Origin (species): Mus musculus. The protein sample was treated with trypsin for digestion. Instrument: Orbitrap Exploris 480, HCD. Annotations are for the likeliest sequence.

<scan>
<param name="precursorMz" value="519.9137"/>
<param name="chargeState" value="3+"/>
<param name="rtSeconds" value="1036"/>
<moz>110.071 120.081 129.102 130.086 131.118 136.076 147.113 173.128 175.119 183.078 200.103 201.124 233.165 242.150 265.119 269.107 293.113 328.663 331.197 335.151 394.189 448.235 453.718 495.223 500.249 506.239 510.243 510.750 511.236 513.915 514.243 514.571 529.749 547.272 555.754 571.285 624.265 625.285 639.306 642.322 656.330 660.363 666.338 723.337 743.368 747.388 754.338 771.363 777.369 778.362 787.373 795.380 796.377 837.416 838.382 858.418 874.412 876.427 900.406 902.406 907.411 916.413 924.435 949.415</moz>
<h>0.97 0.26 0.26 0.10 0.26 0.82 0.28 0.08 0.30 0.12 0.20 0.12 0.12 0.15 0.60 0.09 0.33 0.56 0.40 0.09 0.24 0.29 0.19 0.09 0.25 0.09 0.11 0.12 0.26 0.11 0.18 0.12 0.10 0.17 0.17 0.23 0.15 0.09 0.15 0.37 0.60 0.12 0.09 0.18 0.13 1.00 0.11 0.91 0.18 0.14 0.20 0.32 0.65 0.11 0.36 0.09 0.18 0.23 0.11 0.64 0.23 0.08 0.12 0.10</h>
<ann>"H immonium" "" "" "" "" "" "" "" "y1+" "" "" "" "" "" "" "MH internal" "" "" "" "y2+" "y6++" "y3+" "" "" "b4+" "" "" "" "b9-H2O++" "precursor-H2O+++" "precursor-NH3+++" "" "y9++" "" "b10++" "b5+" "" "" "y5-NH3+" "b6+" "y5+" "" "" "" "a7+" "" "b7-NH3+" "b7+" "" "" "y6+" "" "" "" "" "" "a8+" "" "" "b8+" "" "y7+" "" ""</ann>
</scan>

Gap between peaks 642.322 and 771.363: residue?
Taking the difference yields 129.041, in agreement with glutamate (E), residue mass 129.043.

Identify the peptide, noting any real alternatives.
- REVDAAEMHAIC[+57.0215]R, confident
Further peaks fit a co-eluting peptide: YESLTDPSK (2+, m/z 520.25): 147.113 is y1+; 293.113 is b2+; 331.197 is y3+; 547.272 is y5+; 660.363 is y6+; 747.388 is y7+; 876.427 is y8+